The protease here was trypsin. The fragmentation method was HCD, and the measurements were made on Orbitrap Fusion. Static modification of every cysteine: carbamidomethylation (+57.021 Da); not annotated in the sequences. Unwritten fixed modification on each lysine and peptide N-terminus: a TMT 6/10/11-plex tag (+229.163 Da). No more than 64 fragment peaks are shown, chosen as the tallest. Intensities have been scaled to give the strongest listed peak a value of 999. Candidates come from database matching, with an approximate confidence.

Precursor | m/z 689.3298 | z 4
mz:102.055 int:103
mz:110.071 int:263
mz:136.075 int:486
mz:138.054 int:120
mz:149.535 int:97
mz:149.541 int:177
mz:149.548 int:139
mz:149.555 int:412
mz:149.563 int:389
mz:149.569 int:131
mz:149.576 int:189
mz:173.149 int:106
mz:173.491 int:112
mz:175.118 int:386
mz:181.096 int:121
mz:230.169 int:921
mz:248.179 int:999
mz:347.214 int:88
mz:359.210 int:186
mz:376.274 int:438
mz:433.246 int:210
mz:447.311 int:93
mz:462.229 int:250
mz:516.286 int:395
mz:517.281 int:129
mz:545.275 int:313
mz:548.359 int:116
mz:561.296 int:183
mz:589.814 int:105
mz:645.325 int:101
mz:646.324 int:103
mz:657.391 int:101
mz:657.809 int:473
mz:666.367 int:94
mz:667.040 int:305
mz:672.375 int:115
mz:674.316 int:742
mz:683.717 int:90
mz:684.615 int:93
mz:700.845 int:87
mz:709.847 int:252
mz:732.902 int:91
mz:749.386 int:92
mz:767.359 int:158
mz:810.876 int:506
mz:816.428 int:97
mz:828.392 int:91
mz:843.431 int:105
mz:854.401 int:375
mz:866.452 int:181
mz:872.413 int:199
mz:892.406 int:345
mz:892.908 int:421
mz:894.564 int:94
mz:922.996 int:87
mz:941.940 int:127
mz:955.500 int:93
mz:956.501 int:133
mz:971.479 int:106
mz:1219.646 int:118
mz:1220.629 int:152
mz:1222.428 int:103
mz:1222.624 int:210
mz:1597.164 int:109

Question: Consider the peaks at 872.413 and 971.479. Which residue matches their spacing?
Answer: The difference is 99.066, which corresponds to valine (V), residue mass 99.068.

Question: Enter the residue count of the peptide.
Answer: The peptide is 20 residues long.

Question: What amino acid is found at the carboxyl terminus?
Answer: R = arginine.

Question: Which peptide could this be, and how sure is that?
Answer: EGEEPTVYSDEEEPKDESAR
Match confidence: confident

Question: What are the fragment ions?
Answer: E immonium = 102.06, Y immonium = 136.08, y1 = 175.12, whole tag = 230.17, b1 = 359.21, y4 = 462.23, y7 2+ = 516.29, a3 = 517.28, b3 = 545.28, y9 2+ = 645.33, a4 = 646.32, b4 = 674.32, y10-H2O 2+ = 700.85, y10 2+ = 709.85, y11 2+ = 767.36, y12 2+ = 810.88, b6-H2O = 854.40, b6 = 872.41, y13 2+ = 892.41, y13 2+ isotope = 892.91, y14 2+ = 941.94, b7 = 971.48

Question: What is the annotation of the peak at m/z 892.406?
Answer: What appears at m/z 892.406 is y13 2+, namely the last 13 residues (YSDEEEPKDESAR), charge 2+.

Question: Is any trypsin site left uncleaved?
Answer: Count: 1. Location: after K15.

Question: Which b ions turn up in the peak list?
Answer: b1, b3, b4, b6 and b7.

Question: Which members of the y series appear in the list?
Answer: y1, y4, y7, y9, y10, y11, y12, y13 and y14.